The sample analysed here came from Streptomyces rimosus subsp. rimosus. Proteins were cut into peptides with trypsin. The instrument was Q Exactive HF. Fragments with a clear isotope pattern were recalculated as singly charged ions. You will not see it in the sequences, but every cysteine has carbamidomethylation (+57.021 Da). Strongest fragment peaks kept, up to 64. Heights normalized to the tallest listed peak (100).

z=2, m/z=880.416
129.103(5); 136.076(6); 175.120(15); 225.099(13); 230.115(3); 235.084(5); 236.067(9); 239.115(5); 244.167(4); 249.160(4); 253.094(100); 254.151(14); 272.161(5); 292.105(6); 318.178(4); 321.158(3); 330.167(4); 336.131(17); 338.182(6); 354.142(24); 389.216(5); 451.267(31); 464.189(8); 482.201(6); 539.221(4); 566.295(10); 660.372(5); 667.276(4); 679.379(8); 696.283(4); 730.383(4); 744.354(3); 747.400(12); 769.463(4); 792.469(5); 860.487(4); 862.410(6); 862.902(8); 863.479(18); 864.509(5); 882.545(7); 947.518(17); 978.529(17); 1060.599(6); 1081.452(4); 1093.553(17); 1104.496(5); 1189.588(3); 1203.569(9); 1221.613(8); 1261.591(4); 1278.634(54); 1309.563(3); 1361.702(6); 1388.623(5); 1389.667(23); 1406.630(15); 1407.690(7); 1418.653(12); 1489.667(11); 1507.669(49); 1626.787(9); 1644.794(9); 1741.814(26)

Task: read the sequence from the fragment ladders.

Given a precursor m/z of 880.416 and a charge of 2+, the neutral mass equals 1758.817 Da.

Starting from water plus a proton (19.018), the y series reads from the C-terminus:
y1 175.120: +156.102 = R
y2 338.182: +163.062 = Y
y3 451.267: +113.085 = L/I
y4 566.295: +115.028 = D
y5 679.379: +113.084 = L/I
y6 792.469: +113.090 = L/I
y(n) 978.529: +186.060 = possibly W, or A + D, or E + G
y(n) 1093.553: +115.024 = D
y(n) 1221.613: +128.060 = Q
y(n) 1278.634: +57.021 = G
y(n) 1644.794: +366.160 = a gap that this step does not resolve
The last y ion falls 115.03 short of MH+, which corresponds to D

The b series is read from the N-terminus and starts from a proton (1.007):
b2 253.094: +252.087 = possibly D + H
b3 354.142: +101.048 = T
b4 482.201: +128.059 = Q
b5 539.221: +57.020 = G
b6 667.276: +128.055 = Q
b(n) 1081.452: +414.176 = a gap that this step does not resolve
b(n) 1309.563: +228.111 = possibly D + L/I, or E + V, or M + P
MH+ - H2O - last b ion: 432.25 = a gap that this step does not resolve

The complement of y 1644.794 lies 137.06 from b 253.094: H

Result: DHTQGQD(186.060 Da)LLDLYR, incomplete where a mass is shown. Read L as L or I.

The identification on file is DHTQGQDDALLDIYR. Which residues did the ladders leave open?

186.060: DA, 186.064 by calculation
Calculated mass 1758.817 Da; observed 1758.817 Da.

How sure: firm, 99%
Fragment matches: 136.076 -> immonium Y, 175.120 -> y1, 225.099 -> a2, 230.115 -> int(TQ), 235.084 -> b2-H2O, 239.115 -> int(HT), 253.094 -> b2, 321.158 -> y2-NH3, 336.131 -> b3-H2O, 338.182 -> y2, 354.142 -> b3, 451.267 -> y3, 464.189 -> b4-H2O, 482.201 -> b4, 539.221 -> b5, 566.295 -> y4, 667.276 -> b6, 679.379 -> y5, 792.469 -> y6, 978.529 -> y8, 1081.452 -> b10, 1093.553 -> y9, 1221.613 -> y10, 1278.634 -> y11, 1309.563 -> b12, 1389.667 -> y12-NH3, 1626.787 -> y14-H2O, 1644.794 -> y14